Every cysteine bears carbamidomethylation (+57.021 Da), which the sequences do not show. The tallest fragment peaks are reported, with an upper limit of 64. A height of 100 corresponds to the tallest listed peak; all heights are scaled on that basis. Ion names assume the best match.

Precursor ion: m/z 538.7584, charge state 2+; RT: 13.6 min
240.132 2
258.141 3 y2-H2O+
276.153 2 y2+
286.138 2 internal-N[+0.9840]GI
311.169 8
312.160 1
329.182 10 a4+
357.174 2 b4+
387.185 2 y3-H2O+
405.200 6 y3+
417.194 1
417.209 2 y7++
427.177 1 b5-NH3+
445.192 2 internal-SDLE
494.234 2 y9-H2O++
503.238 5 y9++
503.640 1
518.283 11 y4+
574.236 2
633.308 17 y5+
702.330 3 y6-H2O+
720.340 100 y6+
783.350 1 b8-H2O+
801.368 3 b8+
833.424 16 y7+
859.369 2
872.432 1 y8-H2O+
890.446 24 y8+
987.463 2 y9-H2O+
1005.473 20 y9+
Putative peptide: AN[+0.9840]GISDLEEK
Confidence in the match: 99%
PTMs: deamidation on N2
Calculated monoisotopic mass: 1075.5033 Da
Cleavages seen: 8 of 9
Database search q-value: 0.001
Source protein: Lysophospholipase (DAPK24_012490, A0AAV5R1Z9)
Taxon: Pichia kluyveri
Precursor neutral mass: 1075.502 Da
Order taken from the database: E9-K10

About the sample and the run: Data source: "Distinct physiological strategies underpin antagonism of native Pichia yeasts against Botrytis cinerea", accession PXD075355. Organisms in this study: Pichia kudriavzevii and Pichia kluyveri. The study examines the physiological strategies by which native Pichia yeasts antagonise the grey mould fungus Botrytis cinerea. Proteomes of Pichia kluyveri and Pichia kudriavzevii grown in mono-culture were profiled by label-free proteomics; only one run per species is deposited here. Conditions of this sample: material: cells from culture; treatment: mono-culture. The enzyme used for digestion was trypsin. Acquired on timsTOF Pro.